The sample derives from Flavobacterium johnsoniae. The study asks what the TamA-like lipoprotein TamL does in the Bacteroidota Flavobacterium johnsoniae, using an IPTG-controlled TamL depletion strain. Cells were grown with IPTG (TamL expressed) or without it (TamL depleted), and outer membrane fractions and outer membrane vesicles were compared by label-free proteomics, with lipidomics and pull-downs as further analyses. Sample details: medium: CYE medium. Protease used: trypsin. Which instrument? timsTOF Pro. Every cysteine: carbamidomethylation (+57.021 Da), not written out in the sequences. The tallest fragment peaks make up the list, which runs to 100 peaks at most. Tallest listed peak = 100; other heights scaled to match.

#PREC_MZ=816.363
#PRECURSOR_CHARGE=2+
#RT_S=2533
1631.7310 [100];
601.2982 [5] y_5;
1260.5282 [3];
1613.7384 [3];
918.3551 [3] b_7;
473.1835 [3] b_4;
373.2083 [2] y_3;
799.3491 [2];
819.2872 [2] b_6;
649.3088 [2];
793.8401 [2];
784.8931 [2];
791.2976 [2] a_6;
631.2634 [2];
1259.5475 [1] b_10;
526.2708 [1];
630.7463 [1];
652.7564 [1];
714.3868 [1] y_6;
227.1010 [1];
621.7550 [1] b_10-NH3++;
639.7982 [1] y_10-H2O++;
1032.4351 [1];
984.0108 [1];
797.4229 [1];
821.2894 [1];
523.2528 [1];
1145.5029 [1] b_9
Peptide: GYDHCWVLNNPEK [fairly high]
Mods: only the fixed ones; Formula: C72H102N20O22S; Monoisotopic mass: 1630.7198 Da; Share of listed intensity explained: 15%; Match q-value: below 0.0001; Precursor neutral mass: 1630.711 Da